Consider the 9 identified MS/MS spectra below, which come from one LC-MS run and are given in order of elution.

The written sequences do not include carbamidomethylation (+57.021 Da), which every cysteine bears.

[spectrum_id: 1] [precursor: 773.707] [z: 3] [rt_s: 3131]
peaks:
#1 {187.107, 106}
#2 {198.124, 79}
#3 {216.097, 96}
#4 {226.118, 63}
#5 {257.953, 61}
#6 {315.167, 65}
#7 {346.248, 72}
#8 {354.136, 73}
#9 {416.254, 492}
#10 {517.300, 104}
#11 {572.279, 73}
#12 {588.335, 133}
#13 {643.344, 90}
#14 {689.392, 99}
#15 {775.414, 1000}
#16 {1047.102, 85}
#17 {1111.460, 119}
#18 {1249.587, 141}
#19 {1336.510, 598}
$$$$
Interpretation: SVQTNLGQNQGSSSQNTATPTAK, probability 90%
Order not shown by the fragments: S1-V2, T4-L6, G7-Q10, G11-N16, P20-K23
Matched peaks: y4 at 416.254, y13 at 1249.587, y6 at 588.335, b2 at 187.107, y5 at 517.300, y7 at 689.392, b6 at 643.344, b3 at 315.167

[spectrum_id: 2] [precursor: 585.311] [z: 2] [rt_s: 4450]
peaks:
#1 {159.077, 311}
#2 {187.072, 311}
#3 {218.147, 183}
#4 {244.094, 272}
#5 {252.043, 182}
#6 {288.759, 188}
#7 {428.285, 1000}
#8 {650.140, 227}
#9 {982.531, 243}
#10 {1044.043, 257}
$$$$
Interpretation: GEGADVNVPLAK, probability 90%
Order not shown by the fragments: G1-E2, A4-V8, P9-L10, A11-K12
Matched peaks: y4 at 428.285, b2 at 187.072, a2 at 159.077, b3 at 244.094, y2 at 218.147

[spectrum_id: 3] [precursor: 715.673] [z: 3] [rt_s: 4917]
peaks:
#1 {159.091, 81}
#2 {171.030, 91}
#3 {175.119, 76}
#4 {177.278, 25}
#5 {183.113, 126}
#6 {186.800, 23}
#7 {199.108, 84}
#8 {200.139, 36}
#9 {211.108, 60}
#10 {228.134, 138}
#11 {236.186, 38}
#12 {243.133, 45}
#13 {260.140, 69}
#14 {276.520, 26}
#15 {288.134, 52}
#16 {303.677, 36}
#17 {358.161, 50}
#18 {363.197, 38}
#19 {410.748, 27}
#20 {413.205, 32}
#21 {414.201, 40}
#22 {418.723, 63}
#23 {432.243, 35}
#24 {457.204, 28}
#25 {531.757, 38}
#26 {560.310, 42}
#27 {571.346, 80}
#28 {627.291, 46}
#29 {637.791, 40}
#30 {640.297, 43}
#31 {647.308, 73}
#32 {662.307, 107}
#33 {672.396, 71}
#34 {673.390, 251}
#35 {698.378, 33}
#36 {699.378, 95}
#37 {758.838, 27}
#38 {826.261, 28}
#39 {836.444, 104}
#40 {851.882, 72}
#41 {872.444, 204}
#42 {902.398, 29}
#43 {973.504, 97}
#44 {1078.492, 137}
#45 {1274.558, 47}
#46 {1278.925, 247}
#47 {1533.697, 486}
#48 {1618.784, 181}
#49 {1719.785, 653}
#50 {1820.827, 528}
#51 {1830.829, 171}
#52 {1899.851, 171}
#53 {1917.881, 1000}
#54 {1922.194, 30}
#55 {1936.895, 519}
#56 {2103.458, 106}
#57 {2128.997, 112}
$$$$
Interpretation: LNPTWNQPDQDTEAGFRR, probability 90%
Order not shown by the fragments: L1-N2, N6-D11, T12-E13, A14-R17
Matched peaks: y16 at 1917.881, y14 at 1719.785, y15 at 1820.827, y13 at 1533.697, b2 at 228.134, y7 at 836.444, int. PT at 199.108, imm W at 159.091, y1 at 175.119, y14-NH3^2 at 851.882, int. TW-CO at 260.140, y7^2 at 418.723, b2-NH3 at 211.108, int. TW at 288.134, int. PTWNQ at 627.291, y11-NH3^2 at 637.791, y9-NH3^2 at 531.757, y5^2 at 303.677, a2 at 200.139, y15-NH3^2 at 902.398, y13-NH3^2 at 758.838
Looks chimeric with: IEDVTPIPSDSTR [z=2] - b2 at 243.133, b3 at 358.161, y3 at 363.197, y6 at 662.307, y8 at 872.444

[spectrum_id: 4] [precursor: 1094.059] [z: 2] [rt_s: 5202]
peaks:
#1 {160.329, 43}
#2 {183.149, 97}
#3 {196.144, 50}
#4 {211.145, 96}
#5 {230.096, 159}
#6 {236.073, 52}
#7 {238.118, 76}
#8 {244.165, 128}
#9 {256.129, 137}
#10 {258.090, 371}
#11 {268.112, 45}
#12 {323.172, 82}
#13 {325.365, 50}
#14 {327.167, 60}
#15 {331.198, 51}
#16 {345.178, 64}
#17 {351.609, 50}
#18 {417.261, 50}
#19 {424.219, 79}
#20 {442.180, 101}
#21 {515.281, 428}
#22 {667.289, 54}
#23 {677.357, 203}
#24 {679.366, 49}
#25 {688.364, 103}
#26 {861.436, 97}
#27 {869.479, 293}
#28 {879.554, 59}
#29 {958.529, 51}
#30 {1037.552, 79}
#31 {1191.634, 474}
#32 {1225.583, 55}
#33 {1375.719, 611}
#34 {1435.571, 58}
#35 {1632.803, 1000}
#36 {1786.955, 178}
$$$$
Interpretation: VSSAPIPCPSPGPAPSAVPSSPK, probability 90%
Order not shown by the fragments: V1-A4, P5-I6, P7-C8, P9-S10, P11-G12, P13-A14, P15-V18, P19-S20, P22-K23
Matched peaks: y17 at 1632.803, y15 at 1375.719, y13 at 1191.634, y5 at 515.281, int. PC at 258.090, y9 at 869.479, int. PC-CO at 230.096, b3-H2O at 256.129, y2 at 244.165, y15^2 at 688.364, int. PI-CO at 183.149, int. PI at 211.145, int. PGPA at 323.172, y11 at 1037.552, b5-H2O at 424.219, b4 at 345.178, b4-H2O at 327.167, y3 at 331.198

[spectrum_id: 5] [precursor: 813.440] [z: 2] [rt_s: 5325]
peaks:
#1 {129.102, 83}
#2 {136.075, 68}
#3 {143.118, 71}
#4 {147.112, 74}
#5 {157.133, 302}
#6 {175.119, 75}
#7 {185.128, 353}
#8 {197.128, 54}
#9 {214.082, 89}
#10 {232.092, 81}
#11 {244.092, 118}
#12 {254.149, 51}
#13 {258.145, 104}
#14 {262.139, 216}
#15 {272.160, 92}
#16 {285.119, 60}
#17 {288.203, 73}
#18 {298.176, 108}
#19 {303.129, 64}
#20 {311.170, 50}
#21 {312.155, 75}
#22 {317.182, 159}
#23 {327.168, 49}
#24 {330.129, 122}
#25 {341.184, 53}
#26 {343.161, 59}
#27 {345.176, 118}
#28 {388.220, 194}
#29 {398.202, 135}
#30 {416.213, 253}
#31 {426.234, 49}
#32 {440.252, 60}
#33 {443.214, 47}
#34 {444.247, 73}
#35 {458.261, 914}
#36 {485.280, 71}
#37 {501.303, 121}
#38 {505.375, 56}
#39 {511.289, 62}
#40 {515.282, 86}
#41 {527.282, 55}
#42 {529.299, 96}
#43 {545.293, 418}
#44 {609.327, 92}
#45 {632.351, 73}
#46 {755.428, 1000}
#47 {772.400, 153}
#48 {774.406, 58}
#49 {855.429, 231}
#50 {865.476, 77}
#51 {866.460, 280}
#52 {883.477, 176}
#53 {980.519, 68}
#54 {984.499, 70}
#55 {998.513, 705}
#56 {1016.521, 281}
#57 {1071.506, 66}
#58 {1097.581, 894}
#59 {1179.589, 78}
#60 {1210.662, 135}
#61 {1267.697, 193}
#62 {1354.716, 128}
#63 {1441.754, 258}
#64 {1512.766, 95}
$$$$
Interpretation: IASSGIVDQPLSPVDK, probability 99%
Order not shown by the fragments: P10-L11, P13-V14
Matched peaks: y7 at 755.428, y4 at 458.261, y10 at 1097.581, y9 at 998.513, y5 at 545.293, b2 at 185.128, a2 at 157.133, y8-NH3 at 866.460, y14 at 1441.754, b5 at 416.213, y2 at 262.139, a5 at 388.220, y12 at 1267.697, y8 at 883.477, y11 at 1210.662, b5-H2O at 398.202, y13 at 1354.716, a6 at 501.303, int. DQ at 244.092, int. SSGI at 345.176, int. PLS at 298.176, int. SGI at 258.145, b6 at 529.299, y15 at 1512.766, b3 at 272.160, int. PLSPVD at 609.327, int. SSG-H2O at 214.082, y1-H2O at 129.102, int. SSG at 232.092, y8-H2O at 865.476, int. PVD at 312.155, y1 at 147.112, int. ASSG at 303.129, b6-H2O at 511.289, y4-H2O at 440.252, int. VDQ at 343.161, y5-H2O at 527.282, int. PV at 197.128, b4-H2O at 341.184, b3-H2O at 254.149, int. QPLS at 426.234

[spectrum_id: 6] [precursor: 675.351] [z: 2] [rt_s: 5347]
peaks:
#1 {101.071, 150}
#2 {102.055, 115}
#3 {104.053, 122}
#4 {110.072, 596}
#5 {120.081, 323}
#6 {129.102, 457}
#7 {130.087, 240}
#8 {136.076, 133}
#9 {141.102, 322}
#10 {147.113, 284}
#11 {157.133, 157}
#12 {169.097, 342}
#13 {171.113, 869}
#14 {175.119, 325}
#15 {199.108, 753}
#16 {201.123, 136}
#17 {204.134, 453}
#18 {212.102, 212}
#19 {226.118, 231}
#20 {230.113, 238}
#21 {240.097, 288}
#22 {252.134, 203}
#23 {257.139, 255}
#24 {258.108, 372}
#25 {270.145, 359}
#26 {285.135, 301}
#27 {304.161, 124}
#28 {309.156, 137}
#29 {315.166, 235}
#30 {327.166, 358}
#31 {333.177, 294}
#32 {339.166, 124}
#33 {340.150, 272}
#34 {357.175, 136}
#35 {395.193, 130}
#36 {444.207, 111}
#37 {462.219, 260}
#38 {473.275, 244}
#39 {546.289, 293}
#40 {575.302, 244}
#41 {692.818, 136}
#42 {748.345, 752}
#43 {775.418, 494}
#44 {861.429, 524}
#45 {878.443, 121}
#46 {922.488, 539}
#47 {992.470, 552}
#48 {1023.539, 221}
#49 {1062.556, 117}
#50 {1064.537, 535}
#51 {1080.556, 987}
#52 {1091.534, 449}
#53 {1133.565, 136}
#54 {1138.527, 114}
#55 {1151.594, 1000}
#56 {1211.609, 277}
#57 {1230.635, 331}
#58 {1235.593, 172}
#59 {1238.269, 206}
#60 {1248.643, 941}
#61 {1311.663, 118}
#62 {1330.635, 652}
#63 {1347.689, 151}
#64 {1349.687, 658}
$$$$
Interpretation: TPAGTFVTLEEGK, probability 99%
Order not shown by the fragments: V7-T8
Matched peaks: y11 at 1151.594, y10 at 1080.556, y12 at 1248.643, a2 at 171.113, b2 at 199.108, precursor at 1349.687, y8 at 922.488, y7 at 775.418, y1-H2O at 129.102, y2 at 204.134, b3 at 270.145, b4 at 327.166, int. PA at 169.097, y12-H2O at 1230.635, imm F at 120.081, int. PA-CO at 141.102, y3 at 333.177, y1 at 147.113, y4 at 462.219, y5 at 575.302, y1-NH3 at 130.087, int. AGT at 230.113, y3-H2O at 315.166, int. PAG at 226.118, y9 at 1023.539, int. AGT-H2O at 212.102, b3-H2O at 252.134, b4-H2O at 309.156, int. VT at 201.123, imm E at 102.055, y4-H2O at 444.207
Looks chimeric with: QEVMISDLEER [z=2] - y1 at 175.119, b2 at 258.108, y2 at 304.161, b3 at 357.175, y4 at 546.289, y6 at 748.345, y7 at 861.429, y8 at 992.470, y9 at 1091.534

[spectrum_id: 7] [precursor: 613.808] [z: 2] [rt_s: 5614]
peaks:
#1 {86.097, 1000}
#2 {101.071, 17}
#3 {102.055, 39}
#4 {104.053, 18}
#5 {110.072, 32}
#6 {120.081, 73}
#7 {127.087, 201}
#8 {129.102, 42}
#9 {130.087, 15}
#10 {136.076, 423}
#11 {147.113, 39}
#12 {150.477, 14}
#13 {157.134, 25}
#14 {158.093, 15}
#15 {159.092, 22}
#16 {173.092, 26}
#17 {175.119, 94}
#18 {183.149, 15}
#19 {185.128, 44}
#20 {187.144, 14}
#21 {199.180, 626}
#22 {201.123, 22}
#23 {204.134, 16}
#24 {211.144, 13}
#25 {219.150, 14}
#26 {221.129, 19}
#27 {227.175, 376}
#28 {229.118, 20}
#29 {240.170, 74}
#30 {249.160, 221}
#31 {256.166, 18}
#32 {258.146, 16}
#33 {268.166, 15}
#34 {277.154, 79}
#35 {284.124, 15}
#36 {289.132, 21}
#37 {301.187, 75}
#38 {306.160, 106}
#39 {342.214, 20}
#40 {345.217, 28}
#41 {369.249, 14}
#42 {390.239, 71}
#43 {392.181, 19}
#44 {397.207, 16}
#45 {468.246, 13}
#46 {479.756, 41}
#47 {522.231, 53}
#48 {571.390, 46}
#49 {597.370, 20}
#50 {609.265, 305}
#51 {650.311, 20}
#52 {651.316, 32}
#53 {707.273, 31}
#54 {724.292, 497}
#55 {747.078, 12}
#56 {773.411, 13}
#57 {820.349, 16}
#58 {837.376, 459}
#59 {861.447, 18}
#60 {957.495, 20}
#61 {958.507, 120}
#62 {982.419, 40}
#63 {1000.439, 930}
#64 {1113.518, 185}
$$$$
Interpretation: ILYLDSSEMR, probability 99%
Order not shown by the fragments: S7-E8
Matched peaks: imm L/I at 86.097, y8 at 1000.439, a2 at 199.180, y6 at 724.292, y7 at 837.376, imm Y at 136.076, b2 at 227.175, y5 at 609.265, int. LY-CO at 249.160, y9 at 1113.518, y2 at 306.160, y1 at 175.119, int. LY at 277.154, b3 at 390.239, y4 at 522.231, imm E at 102.055, int. LD-CO at 201.123, y2-NH3 at 289.132, int. LD at 229.118, int. YLD at 392.181, imm M at 104.053, y7-NH3 at 820.349, y1-NH3 at 158.093

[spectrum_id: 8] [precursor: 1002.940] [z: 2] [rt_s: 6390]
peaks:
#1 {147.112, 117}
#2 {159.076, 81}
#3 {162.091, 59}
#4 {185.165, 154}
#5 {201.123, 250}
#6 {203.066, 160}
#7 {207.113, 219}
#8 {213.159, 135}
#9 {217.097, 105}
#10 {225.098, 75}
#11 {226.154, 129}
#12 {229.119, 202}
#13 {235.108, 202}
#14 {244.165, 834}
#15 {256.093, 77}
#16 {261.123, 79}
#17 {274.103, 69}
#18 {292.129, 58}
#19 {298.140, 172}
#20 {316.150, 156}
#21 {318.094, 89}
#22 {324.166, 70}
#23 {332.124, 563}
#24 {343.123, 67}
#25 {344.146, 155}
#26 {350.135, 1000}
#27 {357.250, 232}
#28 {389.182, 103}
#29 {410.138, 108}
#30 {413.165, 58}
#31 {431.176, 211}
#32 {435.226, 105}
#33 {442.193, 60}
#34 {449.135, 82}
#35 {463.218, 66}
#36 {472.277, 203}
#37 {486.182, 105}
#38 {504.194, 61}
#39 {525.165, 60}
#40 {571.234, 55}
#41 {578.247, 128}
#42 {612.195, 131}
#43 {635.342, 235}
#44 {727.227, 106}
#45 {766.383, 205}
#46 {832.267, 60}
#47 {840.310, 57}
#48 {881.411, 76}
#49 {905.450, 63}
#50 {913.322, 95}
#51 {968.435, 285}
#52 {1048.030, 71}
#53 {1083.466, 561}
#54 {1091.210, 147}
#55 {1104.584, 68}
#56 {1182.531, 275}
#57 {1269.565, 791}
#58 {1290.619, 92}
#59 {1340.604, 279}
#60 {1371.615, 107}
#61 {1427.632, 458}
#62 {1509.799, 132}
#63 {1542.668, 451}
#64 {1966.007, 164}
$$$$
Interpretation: FSDLDSASVDSDMYDLPK, probability 99%
Order not shown by the fragments: F1-S2
Matched peaks: b3 at 350.135, y2 at 244.165, y11 at 1269.565, b3-H2O at 332.124, y9 at 1083.466, y13 at 1427.632, y14 at 1542.668, y8 at 968.435, y12 at 1340.604, y10 at 1182.531, int. DL-CO at 201.123, y5 at 635.342, y3 at 357.250, a2 at 207.113, int. SDLD at 431.176, y6 at 766.383, y4 at 472.277, b2 at 235.108, int. DL at 229.119, int. SDL-H2O at 298.140, int. SD at 203.066, int. SDL at 316.150, int. DLD at 344.146, y2-H2O at 226.154, b5 at 578.247, y1 at 147.112, int. DMY at 410.138, b2-H2O at 217.097, a4 at 435.226, int. DSD at 318.094, int. DSDM at 449.135, int. SA at 159.076, int. DSA-H2O at 256.093, y7 at 881.411, int. DSA at 274.103, b4 at 463.218, int. DMYD at 525.165

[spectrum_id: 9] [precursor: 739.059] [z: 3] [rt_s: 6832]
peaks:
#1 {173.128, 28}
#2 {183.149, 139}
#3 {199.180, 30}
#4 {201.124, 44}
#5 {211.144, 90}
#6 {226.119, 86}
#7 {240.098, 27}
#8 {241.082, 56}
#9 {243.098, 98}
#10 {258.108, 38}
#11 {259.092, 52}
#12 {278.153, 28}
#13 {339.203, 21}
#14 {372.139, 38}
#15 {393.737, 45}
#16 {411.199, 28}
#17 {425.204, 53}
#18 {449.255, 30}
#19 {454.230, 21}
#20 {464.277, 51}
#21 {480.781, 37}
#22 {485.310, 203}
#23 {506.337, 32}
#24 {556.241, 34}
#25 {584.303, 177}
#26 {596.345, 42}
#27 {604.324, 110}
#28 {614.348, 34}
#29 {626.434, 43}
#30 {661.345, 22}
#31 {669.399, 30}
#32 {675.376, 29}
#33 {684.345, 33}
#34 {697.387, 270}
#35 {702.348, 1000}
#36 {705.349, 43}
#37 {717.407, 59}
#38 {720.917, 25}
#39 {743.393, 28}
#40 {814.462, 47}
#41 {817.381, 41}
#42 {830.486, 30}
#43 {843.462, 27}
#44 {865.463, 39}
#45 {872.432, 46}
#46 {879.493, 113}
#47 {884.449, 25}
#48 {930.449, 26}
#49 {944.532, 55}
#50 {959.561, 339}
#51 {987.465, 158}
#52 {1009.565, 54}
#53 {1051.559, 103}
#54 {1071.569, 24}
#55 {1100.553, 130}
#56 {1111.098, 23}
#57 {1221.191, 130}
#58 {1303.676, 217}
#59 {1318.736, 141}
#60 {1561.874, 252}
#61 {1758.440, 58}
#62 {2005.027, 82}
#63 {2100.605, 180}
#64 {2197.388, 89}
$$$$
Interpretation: LPPIQQHILNMLDPPTEMK, probability 90%
Order not shown by the fragments: P3-H7, L9-M11, P14-E17, M18-K19
Matched peaks: y6 at 702.348, a2 at 183.149, int. PIQQH at 604.324, y18^2 at 1051.559, b2 at 211.144, y17 at 2005.027, int. PIQQHI at 717.407, int. PPTE at 425.204, b8^2 at 464.277, b7 at 814.462, y7 at 817.381, int. PPTEM at 556.241, y6-H2O at 684.345, y2 at 278.153, y8 at 930.449, int. PIQ at 339.203

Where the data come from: Material from Rattus norvegicus was analysed. NGF-differentiated PC12 cells were lysed in 8 M urea, reduced, alkylated and digested with trypsin/Lys-C; phosphopeptides were enriched with TiO2. Nano-LC on a PepMap C18 column, 180 min gradient, Q Exactive, label-free quantification. Cleaved with trypsin. The experiment used Q Exactive as its mass spectrometer.